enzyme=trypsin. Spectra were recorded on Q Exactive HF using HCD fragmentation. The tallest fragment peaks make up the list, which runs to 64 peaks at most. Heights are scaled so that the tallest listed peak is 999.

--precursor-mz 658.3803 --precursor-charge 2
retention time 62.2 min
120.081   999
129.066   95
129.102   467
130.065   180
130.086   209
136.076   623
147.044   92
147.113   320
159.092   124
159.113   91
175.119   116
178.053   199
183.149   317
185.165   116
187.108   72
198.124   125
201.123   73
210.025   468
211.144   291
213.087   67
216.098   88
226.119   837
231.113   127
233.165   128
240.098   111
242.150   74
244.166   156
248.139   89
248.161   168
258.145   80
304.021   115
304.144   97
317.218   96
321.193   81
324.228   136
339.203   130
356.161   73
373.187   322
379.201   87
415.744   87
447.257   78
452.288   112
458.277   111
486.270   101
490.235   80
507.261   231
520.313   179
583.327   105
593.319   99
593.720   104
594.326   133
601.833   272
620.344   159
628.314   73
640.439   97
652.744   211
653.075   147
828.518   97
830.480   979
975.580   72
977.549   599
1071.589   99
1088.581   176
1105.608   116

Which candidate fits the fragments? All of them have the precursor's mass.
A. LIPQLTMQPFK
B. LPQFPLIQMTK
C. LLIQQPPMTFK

B, peptide LPQFPLIQMTK. Matched b and y ions: 4 for A, 14 for B and 2 for C.

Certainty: 99%
Peak annotations:
ion	m/z
y1	147.113
y2	248.161
y3	379.201
y4	507.261
y5	620.344
y7	830.480
y7++	415.744
y8	977.549
y9	1105.608
y10++	601.833
b2	211.144
b3	339.203
b4	486.270
b5	583.327
y1-H2O	129.102
y1-NH3	130.086
y4-NH3	490.235
y9-NH3	1088.581
y10-NH3++	593.319
b3-H2O	321.193
a2	183.149
a4	458.277
int PQ-CO	198.124
int PQ	226.119
int IQ	242.150
int PLI	324.228
int PQF	373.187
int PLIQ	452.288
F immonium	120.081